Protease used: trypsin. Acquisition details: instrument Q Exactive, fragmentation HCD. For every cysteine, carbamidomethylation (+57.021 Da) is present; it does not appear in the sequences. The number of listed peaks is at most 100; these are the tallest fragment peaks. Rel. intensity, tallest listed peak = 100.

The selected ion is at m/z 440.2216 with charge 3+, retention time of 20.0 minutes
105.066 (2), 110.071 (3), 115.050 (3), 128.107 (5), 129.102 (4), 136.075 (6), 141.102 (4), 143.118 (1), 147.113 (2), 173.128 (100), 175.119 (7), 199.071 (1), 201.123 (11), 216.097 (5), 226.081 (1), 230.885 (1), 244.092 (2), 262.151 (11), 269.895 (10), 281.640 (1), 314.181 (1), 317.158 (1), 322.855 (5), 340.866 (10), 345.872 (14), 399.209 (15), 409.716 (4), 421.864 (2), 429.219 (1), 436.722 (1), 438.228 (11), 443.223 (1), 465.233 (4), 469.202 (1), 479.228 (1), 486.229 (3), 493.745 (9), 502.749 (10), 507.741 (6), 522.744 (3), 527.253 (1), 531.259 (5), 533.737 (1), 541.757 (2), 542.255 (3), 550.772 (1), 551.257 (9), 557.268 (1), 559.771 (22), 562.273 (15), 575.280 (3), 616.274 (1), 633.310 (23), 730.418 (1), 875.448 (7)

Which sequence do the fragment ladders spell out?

Precursor record: m/z 440.2216 | charge 3+ | neutral mass 1317.643 Da.

The y series goes from the C-terminus, and its starting value is water plus a proton (19.018):
y1 175.119: +156.101 = R
y2 262.151: +87.032 = S
y3 399.209: +137.058 = H
y4 562.273: +163.064 = Y
y5 633.310: +71.037 = A
y? 875.448: +242.138 = a gap that may be E + L/I, or K + N (this step gives no order)
Beyond the last y ion, up to the whole peptide (MH+): 443.20 = a gap of unknown composition

Result: <443.20><242.138>AYHSR, incomplete where a mass is shown.

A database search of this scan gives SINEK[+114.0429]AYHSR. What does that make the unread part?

The gap of 443.20 is SINE, calculated 443.202.
The gap of 242.138 is K[+114.0429], calculated 242.138.
Calculated mass 1317.643 Da; observed 1317.643 Da.

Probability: 99%
Peak identities:
| m/z | ion |
|---|---|
| 173.128 | a2 |
| 633.310 | y5 |
| 559.771 | y8++ |
| 562.273 | y4 |
| 399.209 | y3 |
| 438.228 | y6++ |
| 201.123 | b2 |
| 262.151 | y2 |
| 502.749 | y7++ |
| 551.257 | y8-NH3++ |
| 493.745 | y7-H2O++ |
| 175.119 | y1 |
| 875.448 | y6 |
| 136.075 | Imm-Y |
| 216.097 | internal-NE-CO |
| 110.071 | Imm-H |
| 486.229 | internal-NEK[+114.0429] |
| 244.092 | internal-NE |
| 443.223 | internal-EK[+114.0429]A |
| 429.219 | y6-H2O++ |
| 314.181 | internal-K[+114.0429]A |
| 557.268 | internal-NEK[+114.0429]A |
| 317.158 | y5++ |
| 226.081 | internal-NE-H2O |
| 281.640 | y4++ |